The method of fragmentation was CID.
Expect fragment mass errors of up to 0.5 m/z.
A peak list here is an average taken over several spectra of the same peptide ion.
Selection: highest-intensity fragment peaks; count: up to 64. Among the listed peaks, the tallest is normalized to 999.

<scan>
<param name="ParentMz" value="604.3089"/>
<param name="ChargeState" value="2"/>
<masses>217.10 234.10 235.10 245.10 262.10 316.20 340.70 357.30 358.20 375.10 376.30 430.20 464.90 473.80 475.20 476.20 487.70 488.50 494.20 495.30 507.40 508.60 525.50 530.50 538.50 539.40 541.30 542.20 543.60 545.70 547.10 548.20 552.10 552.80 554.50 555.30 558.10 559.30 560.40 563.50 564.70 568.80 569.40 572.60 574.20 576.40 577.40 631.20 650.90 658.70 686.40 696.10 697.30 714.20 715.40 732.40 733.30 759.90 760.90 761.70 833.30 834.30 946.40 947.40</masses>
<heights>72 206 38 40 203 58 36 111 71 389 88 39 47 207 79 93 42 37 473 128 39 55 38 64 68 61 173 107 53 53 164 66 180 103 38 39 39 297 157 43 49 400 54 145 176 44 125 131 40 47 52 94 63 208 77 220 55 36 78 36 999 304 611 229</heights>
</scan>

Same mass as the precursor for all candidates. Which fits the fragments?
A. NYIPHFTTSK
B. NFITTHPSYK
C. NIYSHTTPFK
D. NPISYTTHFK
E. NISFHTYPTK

The answer is B. Matched b and y ions by option: 4 for A, 14 for B, 2 for C, 1 for D and 2 for E.

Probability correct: 0.99
Fragment annotation:
* 234.10 = a2
* 245.10 = b2-NH3
* 262.10 = b2
* 316.20 = y5^2
* 375.10 = b3
* 376.30 = b3 13C
* 473.80 = y8^2
* 476.20 = b4
* 494.20 = y4
* 495.30 = y4 13C
* 547.10 = y9^2
* 631.20 = y5
* 714.20 = b6
* 732.40 = y6
* 733.30 = y6 13C
* 833.30 = y7
* 834.30 = y7 13C
* 946.40 = y8
* 947.40 = y8 13C